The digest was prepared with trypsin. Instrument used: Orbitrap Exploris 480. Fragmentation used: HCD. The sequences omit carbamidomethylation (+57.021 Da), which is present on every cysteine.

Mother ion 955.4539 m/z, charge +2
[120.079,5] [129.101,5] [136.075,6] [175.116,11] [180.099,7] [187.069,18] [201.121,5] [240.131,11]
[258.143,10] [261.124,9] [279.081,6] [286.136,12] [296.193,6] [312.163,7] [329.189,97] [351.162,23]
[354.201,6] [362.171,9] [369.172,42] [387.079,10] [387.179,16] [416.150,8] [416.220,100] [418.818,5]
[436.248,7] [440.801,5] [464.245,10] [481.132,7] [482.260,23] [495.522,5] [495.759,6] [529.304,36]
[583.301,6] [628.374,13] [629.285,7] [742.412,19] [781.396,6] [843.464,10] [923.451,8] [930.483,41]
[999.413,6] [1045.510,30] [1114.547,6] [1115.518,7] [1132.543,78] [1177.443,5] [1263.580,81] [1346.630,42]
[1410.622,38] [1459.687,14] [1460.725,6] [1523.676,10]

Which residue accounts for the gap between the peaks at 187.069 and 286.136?
The separation is 99.067, consistent with valine (V) at residue mass 99.068.

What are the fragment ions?
mz,ion
175.116,y_1+ +R
329.189,y_3+ +PG
416.220,y_4+ +S
529.304,y_5+ +L
628.374,y_6+ +V
742.412,y_7+ +N
843.464,y_8+ +T
930.483,y_9+ +S
1045.510,y_10+ +D
1132.543,y_11+ +S
1263.580,y_12+ +M
1410.622,y_13+ +M[Oxidation]
187.069,b_2+ +EG
286.136,b_3+ +V
387.179,b_4+ +T
312.163,y_3-NH3+
1114.547,y_11-H2O+
1115.518,y_11-NH3+
369.172,b_4-H2O+
482.260,b_5-H2O+
583.301,b_6-CH4SO+
629.285,b_6-H2O+
258.143,a_3+
201.121,internal-VT
261.124,internal-LM[Oxidation]
279.081,internal-M[Oxidation]M
362.171,internal-TLM[Oxidation]

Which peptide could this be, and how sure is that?
EGVTLM[Oxidation]MSDSTNVLSPGR (99%)

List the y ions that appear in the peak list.
y1, y3, y4, y5, y6, y7, y8, y9, y10, y11, y12 and y13.

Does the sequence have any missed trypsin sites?
None present.

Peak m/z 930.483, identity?
m/z 930.483 is identified as y_9+, representing the last 9 residues (STNVLSPGR), charge 1+.

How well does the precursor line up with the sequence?
Using the theoretical m/z of 955.4533, one obtains an error of +0.6 ppm.